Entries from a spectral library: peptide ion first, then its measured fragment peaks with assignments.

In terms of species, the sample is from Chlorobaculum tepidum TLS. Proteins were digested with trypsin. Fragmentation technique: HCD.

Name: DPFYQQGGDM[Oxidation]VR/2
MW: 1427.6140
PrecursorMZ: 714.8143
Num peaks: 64
185.092 628 a2
196.061 136
201.087 131
209.092 115
213.087 860 b2
217.133 260
227.102 183
228.134 145
240.097 79
245.128 264
261.156 259
276.171 84
283.144 209
292.129 150
294.146 92
294.181 745
295.129 300
311.139 144
313.223 148
323.124 758
323.144 128
325.119 114
341.133 78
341.219 164
342.145 289 b3-H2O
343.162 100
356.146 137
357.225 349 y3-CH4SO
360.156 999 b3
374.171 243
374.240 149
393.250 166
408.192 94 int(PFY)
421.223 137 y3
422.192 298
427.312 85
469.229 158
495.224 153 a4
503.213 179
523.218 136 b4
529.274 88 y5-CH4SO
536.249 82 y4
545.348 84
568.296 198
586.295 613 y6-CH4SO
616.299 211
650.293 643 y6
671.375 107
687.375 89
696.343 170
697.329 217
761.326 139 b6-H2O
778.350 417 y7
824.405 122
825.387 456
842.411 890 y8-CH4SO
889.385 178 y8-NH3
906.410 529 y8
971.437 85
1005.475 908 y9-CH4SO
1069.474 341 y9
1152.544 303 y10-CH4SO
1216.541 76 y10
1217.544 101 y10 isotope
Confidence in the match: 0.99